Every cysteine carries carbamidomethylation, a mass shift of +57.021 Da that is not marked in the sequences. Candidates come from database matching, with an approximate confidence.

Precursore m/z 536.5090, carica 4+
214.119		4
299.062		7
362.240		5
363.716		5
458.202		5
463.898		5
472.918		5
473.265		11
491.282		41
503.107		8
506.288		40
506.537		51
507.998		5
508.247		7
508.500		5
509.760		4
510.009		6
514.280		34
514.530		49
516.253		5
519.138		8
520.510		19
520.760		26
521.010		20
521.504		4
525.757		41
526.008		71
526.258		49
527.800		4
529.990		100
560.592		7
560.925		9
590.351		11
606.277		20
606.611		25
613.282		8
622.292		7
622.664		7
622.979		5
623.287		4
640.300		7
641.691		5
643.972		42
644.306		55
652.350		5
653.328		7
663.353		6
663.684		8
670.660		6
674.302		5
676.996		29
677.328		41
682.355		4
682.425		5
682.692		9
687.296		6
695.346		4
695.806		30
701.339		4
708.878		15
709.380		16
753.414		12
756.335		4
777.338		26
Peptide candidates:
#1 [Carbamyl]-AVIHYRDDETM[Oxidation]YVESKK (confidence 0.70)
#2 something unlisted (confidence 0.30)
Peak assignments: 214.12: b(2), 362.24: y(3), 491.28: y(4), 508.00: y(16)++++, 508.25: y(16)++++ isotope, 508.50: y(16)++++ 2nd isotope, 520.51: prec-CH4SO++++, 520.76: prec-CH4SO++++ isotope, 521.01: prec-CH4SO++++ 2nd isotope, 560.59: y(13)+++, 560.93: y(13)+++ isotope, 590.35: y(5), 606.28: y(14)+++, 606.61: y(14)+++ isotope, 613.28: b(10)-H2O++, 622.29: b(10)++, 623.29: y(10)++, 643.97: y(15)+++, 644.31: y(15)+++ isotope, 677.00: y(16)+++, 677.33: y(16)+++ isotope, 687.30: b(11)-NH3++, 695.81: b(11)++, 753.41: y(6), 777.34: b(12)++

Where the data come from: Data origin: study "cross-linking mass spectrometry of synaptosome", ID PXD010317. This one is from Mus musculus. Sample conditions: run type: fraction series; strain: C57BL/6; material: hippocampus; extract: synaptosome fraction; treatment: DSSO cross-linking; fraction: SCX fraction 18. Enzyme used for proteolysis: trypsin. Mass spectrometer: LTQ Orbitrap Elite. Fragmentation method: CID.